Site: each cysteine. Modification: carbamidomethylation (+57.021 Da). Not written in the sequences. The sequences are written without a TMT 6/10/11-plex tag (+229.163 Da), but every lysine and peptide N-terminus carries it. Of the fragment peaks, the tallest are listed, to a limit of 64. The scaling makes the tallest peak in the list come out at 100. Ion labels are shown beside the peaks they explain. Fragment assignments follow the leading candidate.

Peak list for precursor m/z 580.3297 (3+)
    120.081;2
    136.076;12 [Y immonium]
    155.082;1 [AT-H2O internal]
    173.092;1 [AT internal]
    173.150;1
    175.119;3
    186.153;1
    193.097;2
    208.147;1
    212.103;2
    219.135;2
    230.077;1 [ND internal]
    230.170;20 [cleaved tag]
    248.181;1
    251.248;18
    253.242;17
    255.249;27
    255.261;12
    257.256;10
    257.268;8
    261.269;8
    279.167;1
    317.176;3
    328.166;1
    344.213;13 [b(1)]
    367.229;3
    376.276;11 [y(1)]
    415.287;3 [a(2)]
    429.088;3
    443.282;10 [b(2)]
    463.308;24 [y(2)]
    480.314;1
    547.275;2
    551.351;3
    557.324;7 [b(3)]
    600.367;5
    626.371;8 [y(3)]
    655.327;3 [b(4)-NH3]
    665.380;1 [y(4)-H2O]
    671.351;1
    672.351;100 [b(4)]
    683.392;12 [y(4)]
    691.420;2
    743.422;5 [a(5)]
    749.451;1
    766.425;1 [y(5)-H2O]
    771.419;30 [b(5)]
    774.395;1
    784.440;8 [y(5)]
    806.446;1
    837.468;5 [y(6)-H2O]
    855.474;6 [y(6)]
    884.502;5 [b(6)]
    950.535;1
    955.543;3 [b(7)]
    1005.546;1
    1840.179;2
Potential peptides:
#1 NVNDVIATGYSK | 0.99
Modifications: only the fixed ones; Molecular formula: C71[13C]8H129N17[15N]2O24; Calculated mass: 1737.9667 Da; Mass error: +0.3 ppm; Intensity explained: 67%; Source protein: Large ribosomal subunit protein P2 (A0A3Q2FYG6); Organism: Cyprinodon variegatus; Stretches of unproven order: none
Further peaks fit a co-eluting peptide: HLAPTWDDLSK (3+, m/z 581.00): b(2) 480.314, b(3) 551.351, y(4) 691.420, b(5) 749.451, y(5) 806.446

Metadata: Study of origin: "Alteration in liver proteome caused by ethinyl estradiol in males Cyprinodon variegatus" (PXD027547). Species of origin: Cyprinodon variegatus. Conditions of this sample: run type: fraction series; material: liver; sex: male; TMT mix: 5 ethinyl estradiol 100 ng/L pools and 5 solvent control (DMSO) pools; time: 7 days exposure. The proteins underwent trypsin digestion. Instrument: LTQ Orbitrap Elite.